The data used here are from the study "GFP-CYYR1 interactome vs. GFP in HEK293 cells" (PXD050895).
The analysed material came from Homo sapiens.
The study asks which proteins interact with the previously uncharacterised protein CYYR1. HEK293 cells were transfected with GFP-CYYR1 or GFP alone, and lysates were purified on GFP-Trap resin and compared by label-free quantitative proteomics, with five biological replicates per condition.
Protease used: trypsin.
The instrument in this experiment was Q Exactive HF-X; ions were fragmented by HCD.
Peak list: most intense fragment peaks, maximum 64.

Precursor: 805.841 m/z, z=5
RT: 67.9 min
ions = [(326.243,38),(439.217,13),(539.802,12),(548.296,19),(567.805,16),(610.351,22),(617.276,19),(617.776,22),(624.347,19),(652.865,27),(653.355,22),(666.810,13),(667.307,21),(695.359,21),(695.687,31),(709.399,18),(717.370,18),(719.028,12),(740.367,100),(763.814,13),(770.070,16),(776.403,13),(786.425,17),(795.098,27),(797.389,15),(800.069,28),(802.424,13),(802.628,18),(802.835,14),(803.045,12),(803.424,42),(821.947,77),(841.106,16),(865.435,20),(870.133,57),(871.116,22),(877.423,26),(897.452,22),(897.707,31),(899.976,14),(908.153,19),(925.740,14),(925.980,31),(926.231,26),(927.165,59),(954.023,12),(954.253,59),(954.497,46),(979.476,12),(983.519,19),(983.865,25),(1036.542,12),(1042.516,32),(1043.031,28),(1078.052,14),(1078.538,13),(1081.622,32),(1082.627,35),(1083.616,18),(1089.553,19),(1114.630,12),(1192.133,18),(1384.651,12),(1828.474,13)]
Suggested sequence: VLLLKEDHEGLGISITGGKEHGVPILISEIHPGQPADR
Posterior probability: 90%
Modifications: none
Formula: C179H294N50O55
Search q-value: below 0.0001
Species: Homo sapiens
Observed mass: 4024.169 Da
Residues whose order the peaks leave open: V1-L3, L4-E9, T16-H21, G22-V23, P24-I30, P32-R38
Fragment matches:
ion	m/z
b3	326.243
y8^2	439.217
y15^3	548.296
b10^2	567.805
b11^2	624.347
b12^2	652.865
b13^2	709.399
y7	740.367
b23^3	795.098
parent-NH3^5	802.424
parent-NH3^5 isotope	802.628
parent-NH3^5 2nd isotope	802.835
y23^3	803.424
y15^2	821.947
y24^3	841.106
y25^3	870.133
y8	877.423
y17^2	899.976
y29^3	983.519
b23^2	1192.133